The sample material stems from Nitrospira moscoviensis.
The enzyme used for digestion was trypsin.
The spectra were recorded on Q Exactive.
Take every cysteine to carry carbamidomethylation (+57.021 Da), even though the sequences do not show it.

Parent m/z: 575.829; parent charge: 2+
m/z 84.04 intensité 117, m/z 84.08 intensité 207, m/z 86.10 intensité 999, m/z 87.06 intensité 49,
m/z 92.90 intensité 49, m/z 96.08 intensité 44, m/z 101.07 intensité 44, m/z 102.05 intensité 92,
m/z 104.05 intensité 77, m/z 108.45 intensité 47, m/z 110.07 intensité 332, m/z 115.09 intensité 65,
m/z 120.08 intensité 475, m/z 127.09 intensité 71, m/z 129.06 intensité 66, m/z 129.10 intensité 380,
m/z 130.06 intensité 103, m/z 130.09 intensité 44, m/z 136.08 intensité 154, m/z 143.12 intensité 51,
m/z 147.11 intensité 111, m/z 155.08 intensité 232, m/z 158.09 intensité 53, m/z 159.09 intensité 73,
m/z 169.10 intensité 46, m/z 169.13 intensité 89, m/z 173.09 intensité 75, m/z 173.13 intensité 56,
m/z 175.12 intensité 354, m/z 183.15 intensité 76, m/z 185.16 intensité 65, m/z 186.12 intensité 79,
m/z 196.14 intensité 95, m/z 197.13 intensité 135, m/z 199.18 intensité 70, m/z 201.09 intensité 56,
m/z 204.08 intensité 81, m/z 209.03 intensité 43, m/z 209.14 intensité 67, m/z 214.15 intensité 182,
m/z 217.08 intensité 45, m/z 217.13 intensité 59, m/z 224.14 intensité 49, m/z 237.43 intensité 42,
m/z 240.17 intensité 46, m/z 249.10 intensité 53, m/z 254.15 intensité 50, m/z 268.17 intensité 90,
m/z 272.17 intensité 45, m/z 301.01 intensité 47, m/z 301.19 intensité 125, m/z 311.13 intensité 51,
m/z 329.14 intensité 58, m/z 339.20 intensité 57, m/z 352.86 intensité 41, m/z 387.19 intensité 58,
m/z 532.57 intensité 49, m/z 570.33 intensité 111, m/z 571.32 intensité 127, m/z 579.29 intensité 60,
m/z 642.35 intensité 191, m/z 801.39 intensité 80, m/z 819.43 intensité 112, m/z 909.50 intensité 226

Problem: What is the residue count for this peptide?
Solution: 11 amino acid residues.

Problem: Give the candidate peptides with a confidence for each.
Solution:
* QLPGLAALPDR - 99%

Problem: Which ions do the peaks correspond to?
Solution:
ion	m/z
imm(Q-NH3)	84.04
imm(L/I)	86.10
a_1	101.07
y_1-NH3	158.09
y_1	175.12
a_2	214.15
b_2-H2O	224.14
int(LPG)	268.17
b_3	339.20
y_3	387.19
y_5	571.32
y_6	642.35
y_9	909.50

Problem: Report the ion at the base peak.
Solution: For m/z 86.10, the assignment is imm(L/I): the immonium ion of leucine or isoleucine.

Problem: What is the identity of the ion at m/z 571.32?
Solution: Identity of m/z 571.32: y_5 - the last 5 residues (ALPDR), charge 1+.

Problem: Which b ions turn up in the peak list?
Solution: b3.